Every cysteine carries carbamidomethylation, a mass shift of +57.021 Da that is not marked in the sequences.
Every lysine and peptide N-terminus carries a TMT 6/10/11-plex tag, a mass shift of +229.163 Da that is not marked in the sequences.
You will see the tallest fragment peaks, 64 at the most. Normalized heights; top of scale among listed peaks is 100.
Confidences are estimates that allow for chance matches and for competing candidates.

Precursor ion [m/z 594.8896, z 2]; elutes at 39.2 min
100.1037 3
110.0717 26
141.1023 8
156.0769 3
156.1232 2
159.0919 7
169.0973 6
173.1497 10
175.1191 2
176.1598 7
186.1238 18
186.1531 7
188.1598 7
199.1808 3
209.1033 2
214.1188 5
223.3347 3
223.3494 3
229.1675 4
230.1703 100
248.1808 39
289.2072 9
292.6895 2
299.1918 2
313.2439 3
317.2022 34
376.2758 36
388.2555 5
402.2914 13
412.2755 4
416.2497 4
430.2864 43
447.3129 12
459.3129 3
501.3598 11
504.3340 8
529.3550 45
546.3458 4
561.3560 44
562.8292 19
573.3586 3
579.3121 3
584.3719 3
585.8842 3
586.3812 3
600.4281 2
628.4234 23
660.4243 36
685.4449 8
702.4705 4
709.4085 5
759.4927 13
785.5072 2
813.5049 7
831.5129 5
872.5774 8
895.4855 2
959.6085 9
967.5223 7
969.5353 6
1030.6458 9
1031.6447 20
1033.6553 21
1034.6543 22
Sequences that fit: {"SLVVGQK": 0.99}
Mass error: +0.2 ppm
Cleavages seen: 6 of 6
Protein's organism: Mus musculus
Precursor neutral mass: 1187.765 Da
Residues the ladder does not order: none
Labelled peaks:
376.2758  y1
504.3340  y2
561.3560  y3
660.4243  y4
759.4927  y5
872.5774  y6
317.2022  b1
430.2864  b2
529.3550  b3
628.4234  b4
685.4449  b5
813.5049  b6
412.2755  b2-H2O
289.2072  a1
402.2914  a2
501.3598  a3
600.4281  a4
785.5072  a6
585.8842  prec-H2O^2+
586.3812  prec-NH3^2+
230.1703  intact tag

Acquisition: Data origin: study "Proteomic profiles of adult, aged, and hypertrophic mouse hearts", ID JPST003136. Source organism: Mus musculus. Sample conditions: strain: C57BL/6J; material: heart left ventricle. The peptides come from proteins digested with trypsin. Acquisition details: instrument Q Exactive, fragmentation HCD.